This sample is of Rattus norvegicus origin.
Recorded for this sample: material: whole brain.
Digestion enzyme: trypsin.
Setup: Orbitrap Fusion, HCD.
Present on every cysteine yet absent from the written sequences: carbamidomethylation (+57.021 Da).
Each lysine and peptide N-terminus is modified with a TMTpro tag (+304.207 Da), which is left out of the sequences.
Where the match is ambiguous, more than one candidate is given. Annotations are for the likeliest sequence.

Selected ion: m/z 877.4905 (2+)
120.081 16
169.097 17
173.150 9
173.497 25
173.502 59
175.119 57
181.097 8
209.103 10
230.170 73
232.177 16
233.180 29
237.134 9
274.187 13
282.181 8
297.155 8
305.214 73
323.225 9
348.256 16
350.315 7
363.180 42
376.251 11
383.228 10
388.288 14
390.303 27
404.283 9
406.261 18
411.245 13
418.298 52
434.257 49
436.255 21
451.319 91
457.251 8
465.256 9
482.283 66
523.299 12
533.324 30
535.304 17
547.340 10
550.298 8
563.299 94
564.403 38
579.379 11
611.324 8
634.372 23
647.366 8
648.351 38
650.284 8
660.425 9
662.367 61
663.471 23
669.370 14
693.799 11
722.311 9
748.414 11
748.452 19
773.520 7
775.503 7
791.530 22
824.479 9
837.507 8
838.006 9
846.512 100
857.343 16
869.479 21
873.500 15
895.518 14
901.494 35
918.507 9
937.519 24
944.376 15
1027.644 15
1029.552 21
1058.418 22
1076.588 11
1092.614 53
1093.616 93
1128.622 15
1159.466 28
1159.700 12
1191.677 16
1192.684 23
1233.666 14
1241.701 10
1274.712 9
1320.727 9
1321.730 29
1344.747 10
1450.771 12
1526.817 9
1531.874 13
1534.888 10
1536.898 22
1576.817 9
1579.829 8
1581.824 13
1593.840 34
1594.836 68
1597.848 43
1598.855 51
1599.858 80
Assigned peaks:
y1: 175.119
y2: 274.187
intact tag: 305.214
internal-PTAL: 383.228
a1: 406.261
y3: 411.245
b1: 434.257
y4-17: 465.256
y4: 482.283
a2: 535.304
b2: 563.299
y5: 611.324
a3: 634.372
b3: 662.367
y10: 1092.614
y11: 1191.677
y11+i: 1192.684
y12: 1320.727
Putative IDs:
1. EEVPTALVEAHVR - 99%
Modifications: only the fixed ones; Monoisotopic mass: 1752.9695 Da; Error: -1.7 ppm; Explained intensity: 25%; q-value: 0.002; Precursor neutral mass: 1752.966 Da; Order not fixed by the main ion series: P4-V8